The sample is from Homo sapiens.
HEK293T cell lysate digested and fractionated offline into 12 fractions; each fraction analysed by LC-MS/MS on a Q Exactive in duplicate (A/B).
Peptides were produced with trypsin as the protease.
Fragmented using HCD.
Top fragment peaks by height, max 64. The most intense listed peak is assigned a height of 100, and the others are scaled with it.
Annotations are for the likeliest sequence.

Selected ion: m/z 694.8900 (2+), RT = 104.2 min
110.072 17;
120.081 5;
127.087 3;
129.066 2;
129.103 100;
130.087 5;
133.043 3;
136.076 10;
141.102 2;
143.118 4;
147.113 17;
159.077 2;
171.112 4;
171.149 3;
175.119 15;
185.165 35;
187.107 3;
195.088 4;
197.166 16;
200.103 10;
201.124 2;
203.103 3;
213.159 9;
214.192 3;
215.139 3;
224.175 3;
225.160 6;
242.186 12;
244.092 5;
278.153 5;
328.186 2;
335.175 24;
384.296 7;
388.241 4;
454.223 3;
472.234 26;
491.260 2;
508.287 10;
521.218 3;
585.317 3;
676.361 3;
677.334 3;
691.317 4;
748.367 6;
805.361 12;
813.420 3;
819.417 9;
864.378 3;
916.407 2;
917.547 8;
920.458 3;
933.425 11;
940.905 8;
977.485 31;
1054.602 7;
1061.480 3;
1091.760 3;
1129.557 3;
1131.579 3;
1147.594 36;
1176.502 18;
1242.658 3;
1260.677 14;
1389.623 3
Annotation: 147.11 is y1, 278.15 is y2, 335.18 is y3, 472.23 is y4, 585.32 is y5, 819.42 is y7, 920.46 is y8, 977.49 is y9, 1147.59 is y11, 1260.68 is y12, 242.19 is b2, 917.55 is b9, 1054.60 is b10, 1242.66 is b12, 129.10 is y1-H2O, 130.09 is y1-NH3, 454.22 is y4-H2O, 224.18 is b2-H2O, 225.16 is b2-NH3, 214.19 is a2, 143.12 is int(LG-CO), 159.08 is int(GT), 171.11 is int(LG), 195.09 is int(HG), 110.07 is immonium H, 136.08 is immonium Y
Top candidate: KLGLGTAYIHGMK
Confidence in the match: near certain
Mods: none
Molecular formula: C63H105N17O16S
Error: +0.6 ppm
Explained intensity: 60%